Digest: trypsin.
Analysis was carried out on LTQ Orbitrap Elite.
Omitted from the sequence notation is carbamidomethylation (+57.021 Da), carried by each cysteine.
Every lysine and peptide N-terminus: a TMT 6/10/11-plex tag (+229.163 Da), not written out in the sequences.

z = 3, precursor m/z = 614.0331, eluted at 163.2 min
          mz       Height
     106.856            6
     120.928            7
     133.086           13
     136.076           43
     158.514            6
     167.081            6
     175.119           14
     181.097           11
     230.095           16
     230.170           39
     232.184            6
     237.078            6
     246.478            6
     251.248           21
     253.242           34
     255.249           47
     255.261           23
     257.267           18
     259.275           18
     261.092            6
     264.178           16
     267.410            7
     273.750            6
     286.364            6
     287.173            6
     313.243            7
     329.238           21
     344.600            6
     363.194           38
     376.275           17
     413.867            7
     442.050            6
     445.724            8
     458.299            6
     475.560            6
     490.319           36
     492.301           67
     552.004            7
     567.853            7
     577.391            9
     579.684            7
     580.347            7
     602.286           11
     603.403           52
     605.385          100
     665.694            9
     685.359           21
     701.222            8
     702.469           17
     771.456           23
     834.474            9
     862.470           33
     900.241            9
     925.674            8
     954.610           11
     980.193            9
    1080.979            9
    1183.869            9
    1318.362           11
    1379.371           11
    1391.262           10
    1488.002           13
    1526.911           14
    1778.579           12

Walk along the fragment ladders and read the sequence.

The 3+ precursor ion, m/z 614.0331, has neutral mass 1839.077 Da.

y ladder as read from the C-terminus, with water plus a proton (19.018) as the base:
y1 376.275: +357.257 = K(+229.16)
y2 490.319: +114.044 = N
y3 603.403: +113.084 = L/I
y4 702.469: +99.066 = V
Delta mass, final y ion to intact peptide (MH+): 1137.62 = an open gap

Start at 1.007 (a proton) and follow the b series from the N-terminus:
b1 329.238: +328.231 = V with the terminal +229.16
b2 492.301: +163.063 = Y
b3 605.385: +113.084 = L/I
b5 862.470: +257.085 = a gap consistent with C(+57.02) + P, or E + Q

Joining the ladders at b 862.470 and y 702.469: 276.15 = a gap consistent with L/I + Y

Putting the steps together: VYL[257.085][276.15]VLNK. This is not a full sequence. Leu and Ile weigh the same, so both are written L.

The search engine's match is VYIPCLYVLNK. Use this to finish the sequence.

The gap of 257.085 is PC[+57.0215], calculated 257.083.
The gap of 276.15 is LY, calculated 276.147.
Its calculated mass is 1839.073 Da, and the precursor gives 1839.077.

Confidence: firm, 99%
Peak assignments: {"376.275": "y1", "490.319": "y2", "603.403": "y3", "702.469": "y4", "329.238": "b1", "492.301": "b2", "605.385": "b3", "862.470": "b5", "577.391": "a3", "834.474": "a5", "136.076": "Y immonium", "230.170": "cleaved tag"}